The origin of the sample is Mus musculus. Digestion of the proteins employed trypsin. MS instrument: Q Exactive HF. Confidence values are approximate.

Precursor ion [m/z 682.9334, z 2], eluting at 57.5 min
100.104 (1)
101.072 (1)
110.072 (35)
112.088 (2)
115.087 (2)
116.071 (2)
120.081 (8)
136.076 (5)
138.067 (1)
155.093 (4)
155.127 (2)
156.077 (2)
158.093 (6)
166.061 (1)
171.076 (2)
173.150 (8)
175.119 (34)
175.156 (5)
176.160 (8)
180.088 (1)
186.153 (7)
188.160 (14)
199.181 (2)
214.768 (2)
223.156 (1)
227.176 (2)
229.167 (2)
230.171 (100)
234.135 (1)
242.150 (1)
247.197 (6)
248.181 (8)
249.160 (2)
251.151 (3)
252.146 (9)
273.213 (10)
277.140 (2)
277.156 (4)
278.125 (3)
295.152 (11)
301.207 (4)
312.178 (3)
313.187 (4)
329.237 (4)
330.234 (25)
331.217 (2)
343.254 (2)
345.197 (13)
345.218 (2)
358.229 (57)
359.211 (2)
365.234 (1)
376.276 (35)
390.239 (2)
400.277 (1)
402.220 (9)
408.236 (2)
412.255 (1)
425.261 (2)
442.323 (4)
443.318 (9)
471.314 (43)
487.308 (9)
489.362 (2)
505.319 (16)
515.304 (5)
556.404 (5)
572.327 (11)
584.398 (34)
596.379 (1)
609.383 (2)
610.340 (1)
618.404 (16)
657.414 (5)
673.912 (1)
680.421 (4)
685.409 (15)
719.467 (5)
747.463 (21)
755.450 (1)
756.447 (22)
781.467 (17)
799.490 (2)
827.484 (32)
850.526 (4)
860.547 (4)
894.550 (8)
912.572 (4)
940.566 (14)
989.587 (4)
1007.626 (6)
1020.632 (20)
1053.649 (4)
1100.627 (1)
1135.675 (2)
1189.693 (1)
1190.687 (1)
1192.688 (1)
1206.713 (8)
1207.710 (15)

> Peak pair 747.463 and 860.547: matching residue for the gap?
Spacing 113.084 -> leucine or isoleucine (L/I), residue mass 113.084.

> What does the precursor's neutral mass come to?
From (m/z − 1.00728) × 2 we get 1363.852 Da.

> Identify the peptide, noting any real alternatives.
{"[+229.1629]-QLLYLEK[+229.1629]": "high"}

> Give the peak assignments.
101.07	Imm-Q
136.08	Imm-Y
230.17	tag ion
330.23	a1
358.23	b1
376.28	y1
390.24	int(LLY)
443.32	a2
471.31	b2
487.31	y2-H2O
505.32	y2
556.40	a3
584.40	b3
618.40	y3
719.47	a4
747.46	b4
781.47	y4
860.55	b5
894.55	y5
989.59	b6
1007.63	y6

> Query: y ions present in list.
y1, y2, y3, y4, y5 and y6.